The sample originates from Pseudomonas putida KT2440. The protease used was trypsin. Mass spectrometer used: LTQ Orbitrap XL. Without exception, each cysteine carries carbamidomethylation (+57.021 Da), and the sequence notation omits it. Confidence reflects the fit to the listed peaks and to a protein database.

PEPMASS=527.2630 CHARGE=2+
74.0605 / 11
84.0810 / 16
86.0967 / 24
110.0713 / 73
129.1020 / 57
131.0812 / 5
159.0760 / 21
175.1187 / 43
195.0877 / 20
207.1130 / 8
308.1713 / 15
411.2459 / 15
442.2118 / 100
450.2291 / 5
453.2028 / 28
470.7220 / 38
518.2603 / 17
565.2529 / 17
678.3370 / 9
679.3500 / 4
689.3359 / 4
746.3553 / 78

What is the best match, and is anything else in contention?
IGHGYDVHR, 99%

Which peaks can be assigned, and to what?
86.0967 imm. L/I | 110.0713 imm. H | 175.1187 y1 | 195.0877 internal GH | 308.1713 b3 | 411.2459 y3 | 442.2118 y7 2+ | 470.7220 y8 2+ | 518.2603 p-H2O 2+ | 689.3359 y5 | 746.3553 y6

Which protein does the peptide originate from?
2-C-methyl-D-erythritol 2,4-cyclodiphosphate synthase (ispF, Q88MF3), residues 3 to 11.

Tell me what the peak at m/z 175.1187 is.
Peak m/z 175.1187 -> y1: the last residue (R), charge 1+.